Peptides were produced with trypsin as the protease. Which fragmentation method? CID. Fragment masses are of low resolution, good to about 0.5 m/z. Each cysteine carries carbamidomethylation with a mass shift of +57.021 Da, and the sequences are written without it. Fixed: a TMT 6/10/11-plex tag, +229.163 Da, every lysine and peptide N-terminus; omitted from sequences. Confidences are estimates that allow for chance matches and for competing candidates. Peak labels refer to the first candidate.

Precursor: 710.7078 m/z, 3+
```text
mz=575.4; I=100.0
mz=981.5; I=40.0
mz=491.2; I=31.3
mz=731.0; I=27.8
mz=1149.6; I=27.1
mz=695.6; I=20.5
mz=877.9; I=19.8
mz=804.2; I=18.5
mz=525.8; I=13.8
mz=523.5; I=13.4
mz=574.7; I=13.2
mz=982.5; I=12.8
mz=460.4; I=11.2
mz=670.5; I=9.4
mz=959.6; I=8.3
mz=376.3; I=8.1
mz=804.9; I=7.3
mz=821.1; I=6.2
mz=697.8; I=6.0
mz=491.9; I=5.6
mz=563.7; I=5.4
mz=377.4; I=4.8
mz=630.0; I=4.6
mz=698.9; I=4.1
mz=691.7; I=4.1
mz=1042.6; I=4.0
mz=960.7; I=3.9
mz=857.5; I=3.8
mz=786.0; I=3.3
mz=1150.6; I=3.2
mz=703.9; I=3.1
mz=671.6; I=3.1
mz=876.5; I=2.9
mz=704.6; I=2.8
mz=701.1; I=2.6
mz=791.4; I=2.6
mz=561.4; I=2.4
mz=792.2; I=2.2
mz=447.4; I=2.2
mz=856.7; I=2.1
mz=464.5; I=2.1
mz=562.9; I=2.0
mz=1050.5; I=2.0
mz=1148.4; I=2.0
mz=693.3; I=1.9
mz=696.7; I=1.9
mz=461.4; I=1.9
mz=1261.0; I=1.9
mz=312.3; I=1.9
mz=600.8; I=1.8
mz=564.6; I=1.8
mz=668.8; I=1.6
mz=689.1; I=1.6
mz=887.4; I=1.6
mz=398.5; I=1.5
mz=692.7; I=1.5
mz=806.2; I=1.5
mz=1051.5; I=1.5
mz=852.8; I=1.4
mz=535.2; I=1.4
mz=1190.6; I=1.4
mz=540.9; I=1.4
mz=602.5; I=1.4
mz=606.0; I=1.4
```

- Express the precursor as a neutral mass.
  The neutral mass is 2129.102 Da, from (m/z − 1.00728) × 3.

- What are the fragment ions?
  b8++ 575.4; y6 981.5; y6++ 491.2; b11++ 731.0; b8 1149.6; b13++ or y13-H2O++ 877.9; b12++ 804.2; b7++ 525.8; y2 523.5; y6 isotope 982.5; y3 670.5; y1 376.3; b8 isotope 1150.6; y3 isotope 671.6; b7 1050.5; b7 isotope 1051.5

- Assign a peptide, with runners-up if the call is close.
  ESSPEQYVPDVFFK
Reliability: very strong, 99%

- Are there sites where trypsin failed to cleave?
  No site was missed.

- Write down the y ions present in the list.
  y1, y2, y3 and y6.

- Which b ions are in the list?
  b7, b8, b11 and b12.